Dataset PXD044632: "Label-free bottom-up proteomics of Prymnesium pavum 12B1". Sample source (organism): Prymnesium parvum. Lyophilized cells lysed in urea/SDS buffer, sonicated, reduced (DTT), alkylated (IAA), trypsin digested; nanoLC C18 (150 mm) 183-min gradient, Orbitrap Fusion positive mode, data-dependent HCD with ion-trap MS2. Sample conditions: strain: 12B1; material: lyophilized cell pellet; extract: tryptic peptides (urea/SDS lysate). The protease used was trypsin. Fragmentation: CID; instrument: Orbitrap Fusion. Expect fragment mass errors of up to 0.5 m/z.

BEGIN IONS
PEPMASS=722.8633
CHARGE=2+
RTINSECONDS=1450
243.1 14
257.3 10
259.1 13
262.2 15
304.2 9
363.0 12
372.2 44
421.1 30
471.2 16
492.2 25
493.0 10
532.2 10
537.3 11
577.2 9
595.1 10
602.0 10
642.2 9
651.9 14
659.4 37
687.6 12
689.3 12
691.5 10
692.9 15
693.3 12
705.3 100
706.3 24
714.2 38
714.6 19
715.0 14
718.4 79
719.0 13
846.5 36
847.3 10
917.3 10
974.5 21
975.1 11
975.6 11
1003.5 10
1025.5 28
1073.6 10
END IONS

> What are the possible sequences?
[+42.0106]-AEEVKKPEESTR [99%]

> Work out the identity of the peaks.
492.2 is y4+, 718.4 is y6+, 846.5 is y7+, 974.5 is y8+, 1073.6 is y9+, 537.3 is y9++, 602.0 is y10++, 243.1 is b2+, 372.2 is b3+, 471.2 is b4+, 259.1 is y2-NH3+, 714.2 is prec-H2O++, 493.0 is y4+ isotope

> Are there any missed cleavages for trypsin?
1, after K5.

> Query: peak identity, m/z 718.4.
Peak m/z 718.4 -> y6+: the last 6 residues (PEESTR), charge 1+.